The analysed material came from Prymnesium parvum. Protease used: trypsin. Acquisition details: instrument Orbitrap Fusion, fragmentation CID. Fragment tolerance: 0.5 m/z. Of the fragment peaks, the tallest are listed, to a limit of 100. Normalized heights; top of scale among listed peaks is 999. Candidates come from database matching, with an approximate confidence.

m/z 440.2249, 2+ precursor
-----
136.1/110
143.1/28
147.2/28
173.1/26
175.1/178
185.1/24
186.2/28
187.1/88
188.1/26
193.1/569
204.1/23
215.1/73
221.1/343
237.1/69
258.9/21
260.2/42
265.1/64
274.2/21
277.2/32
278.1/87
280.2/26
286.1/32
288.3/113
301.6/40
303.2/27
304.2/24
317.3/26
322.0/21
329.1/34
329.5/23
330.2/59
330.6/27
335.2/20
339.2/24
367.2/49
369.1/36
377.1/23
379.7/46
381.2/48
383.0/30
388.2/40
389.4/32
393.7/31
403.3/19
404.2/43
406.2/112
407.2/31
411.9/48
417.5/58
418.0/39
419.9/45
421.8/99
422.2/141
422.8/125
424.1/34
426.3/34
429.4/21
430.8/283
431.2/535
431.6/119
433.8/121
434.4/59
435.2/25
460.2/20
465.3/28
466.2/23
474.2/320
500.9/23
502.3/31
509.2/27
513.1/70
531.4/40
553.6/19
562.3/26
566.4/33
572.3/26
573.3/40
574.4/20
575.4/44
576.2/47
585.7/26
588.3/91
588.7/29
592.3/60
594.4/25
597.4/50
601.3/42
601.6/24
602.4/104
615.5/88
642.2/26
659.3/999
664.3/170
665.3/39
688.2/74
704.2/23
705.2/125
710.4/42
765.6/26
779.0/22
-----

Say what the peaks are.
136.1  Imm-Y
175.1  y1
193.1  a2
221.1  b2
260.2  b3-H2O
278.1  b3
288.3  y2
406.2  b4
407.2  b4 isotope
431.2  parent-H2O++
474.2  y3
592.3  b5
602.4  y4
659.3  y5
705.2  b6

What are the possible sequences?
#1 GYGQWLR 99%

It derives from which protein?
Elongation of fatty acids protein (AB1Y20_022652, A0AB34JJG0), residues 78 to 84.

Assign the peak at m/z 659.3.
The ion y5 accounts for m/z 659.3: the last 5 residues (GQWLR), charge 1+.

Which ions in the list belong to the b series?
b2, b3, b4, b5 and b6.